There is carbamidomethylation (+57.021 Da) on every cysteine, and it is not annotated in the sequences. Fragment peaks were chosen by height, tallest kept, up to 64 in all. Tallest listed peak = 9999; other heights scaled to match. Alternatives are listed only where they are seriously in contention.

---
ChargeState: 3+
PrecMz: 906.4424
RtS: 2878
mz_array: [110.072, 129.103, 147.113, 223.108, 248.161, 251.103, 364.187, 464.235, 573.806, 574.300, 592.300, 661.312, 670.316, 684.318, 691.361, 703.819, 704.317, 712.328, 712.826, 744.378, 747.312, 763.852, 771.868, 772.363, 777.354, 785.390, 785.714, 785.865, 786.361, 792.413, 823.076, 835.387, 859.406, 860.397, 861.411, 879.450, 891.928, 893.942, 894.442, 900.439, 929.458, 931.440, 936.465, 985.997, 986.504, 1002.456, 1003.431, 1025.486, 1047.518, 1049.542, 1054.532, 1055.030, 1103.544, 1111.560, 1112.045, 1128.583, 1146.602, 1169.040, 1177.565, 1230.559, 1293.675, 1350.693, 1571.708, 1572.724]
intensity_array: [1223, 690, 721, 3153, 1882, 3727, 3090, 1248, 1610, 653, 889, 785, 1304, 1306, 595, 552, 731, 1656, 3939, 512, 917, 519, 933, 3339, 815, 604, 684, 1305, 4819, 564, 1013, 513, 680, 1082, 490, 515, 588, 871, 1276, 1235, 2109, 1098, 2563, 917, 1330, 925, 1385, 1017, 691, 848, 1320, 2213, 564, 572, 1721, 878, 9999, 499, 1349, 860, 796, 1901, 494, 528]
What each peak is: immonium H (110.072), y1-H2O (129.103), y1 (147.113), a2 (223.108), y2 (248.161), b2 (251.103), b3 (364.187), y4 (464.235), y11²⁺ (573.806), y5 (592.300), b12²⁺ (684.318), y6 (691.361), b13-H2O²⁺ (703.819), b13-NH3²⁺ (704.317), b13²⁺ (712.826), y14²⁺ (744.378), b6 (747.312), b14-H2O²⁺ (777.354), b14²⁺ (786.361), y7 (792.413), y23³⁺ (823.076), b7 (860.397), y8 (879.450), y17²⁺ (893.942), y17²⁺+i (894.442), p-H2O³⁺ (900.439), y18²⁺ (929.458), b8 (931.440), y9 (936.465), y19²⁺ (985.997), y19²⁺+i (986.504), y10 (1049.542), y20²⁺ (1054.532), y20²⁺+i (1055.030), y21²⁺ (1112.045), y11-H2O (1128.583), y11 (1146.602), y22²⁺ (1177.565), b11 (1230.559), y12 (1293.675), y13 (1350.693), b14 (1571.708), b14+i (1572.724)
Peptide: SYLMN[+0.9840]HLAGQNHGFPLGSTVQSETK
Assignment confidence: confident, 99%
Modified residues: deamidation on N5
Theoretical neutral mass: 2716.2915 Da
Error: +5.1 ppm
Protein: Guanylate-binding protein 6 (GBP6, Q6ZN66)
Location: 52-76
Protein's organism: Homo sapiens
Order not shown by the fragments: S1-Y2, G9-N11, S22-E23

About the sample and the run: The sample derives from Homo sapiens. Protease: trypsin. Ions fragmented via HCD.